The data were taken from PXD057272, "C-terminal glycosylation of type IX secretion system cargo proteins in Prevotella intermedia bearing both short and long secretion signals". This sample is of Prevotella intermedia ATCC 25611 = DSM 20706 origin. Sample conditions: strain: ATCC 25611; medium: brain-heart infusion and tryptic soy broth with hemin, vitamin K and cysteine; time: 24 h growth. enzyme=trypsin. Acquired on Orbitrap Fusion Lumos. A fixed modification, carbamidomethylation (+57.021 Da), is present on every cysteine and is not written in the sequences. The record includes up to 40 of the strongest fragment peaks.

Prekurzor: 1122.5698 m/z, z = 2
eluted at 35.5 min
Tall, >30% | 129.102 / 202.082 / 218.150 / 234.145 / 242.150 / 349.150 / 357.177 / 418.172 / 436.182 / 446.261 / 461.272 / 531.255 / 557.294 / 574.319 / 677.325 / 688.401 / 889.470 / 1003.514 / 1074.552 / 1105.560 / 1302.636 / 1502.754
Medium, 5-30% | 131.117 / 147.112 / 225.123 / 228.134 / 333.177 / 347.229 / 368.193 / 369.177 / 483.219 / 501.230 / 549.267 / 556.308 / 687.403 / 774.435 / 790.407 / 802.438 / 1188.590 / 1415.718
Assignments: 147.112 = y1; 234.145 = y2; 347.229 = y3; 461.272 = y4; 688.401 = y6; 802.438 = y7; 889.470 = y8; 1003.514 = y9; 1074.552 = y10; 1188.590 = y11; 1302.636 = y12; 1415.718 = y13; 1502.754 = y14; 242.150 = b2; 129.102 = y1-18; 225.123 = b2-17; 368.193 = b4-18; 369.177 = b4-17; 202.082 = internal-NS; 228.134 = internal-LN; 357.177 = internal-LDQ
Leading candidate: LQGSLDQSLNNANSNNINISK
Match probability: 90%
Modifications: none
Formula: C91H154N30O36
Calculated mass: 2243.1142 Da
Precursor mass error: +4.8 ppm
Backbone bonds with an ion: 14 of 20
Measured neutral mass: 2243.125 Da